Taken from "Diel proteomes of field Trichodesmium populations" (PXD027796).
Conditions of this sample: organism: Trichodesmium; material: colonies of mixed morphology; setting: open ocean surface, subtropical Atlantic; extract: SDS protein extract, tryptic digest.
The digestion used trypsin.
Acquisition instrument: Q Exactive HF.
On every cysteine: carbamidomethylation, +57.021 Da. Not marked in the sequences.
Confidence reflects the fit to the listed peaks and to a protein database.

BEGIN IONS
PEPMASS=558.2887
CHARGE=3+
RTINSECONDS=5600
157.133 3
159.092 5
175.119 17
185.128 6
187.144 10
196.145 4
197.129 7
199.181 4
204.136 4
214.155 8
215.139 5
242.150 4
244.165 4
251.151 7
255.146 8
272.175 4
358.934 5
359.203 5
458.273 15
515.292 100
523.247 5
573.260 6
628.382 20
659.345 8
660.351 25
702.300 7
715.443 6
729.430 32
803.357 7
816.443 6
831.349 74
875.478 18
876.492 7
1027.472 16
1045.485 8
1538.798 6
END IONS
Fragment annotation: y1+ (175.12), internal IT-CO (187.14), internal IT-H2O (197.13), internal IT (215.14), y2-NH3+ (255.15), y2+ (272.18), y3+ (359.20), y4+ (458.27), y5+ (515.29), b9++ (523.25), b5+ (573.26), y6+ (628.38), b6+ (702.30), y7+ (729.43), a7+ (803.36), b7+ (831.35), b9-H2O+ (1027.47), b9+ (1045.49)
Assignment: ATREDEEITLGVSPR
Match confidence: very strong
Molecular formula: C69H117N21O27; Mass error: +0.9 ppm; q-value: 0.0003; Order not shown by the fragments: A1-D5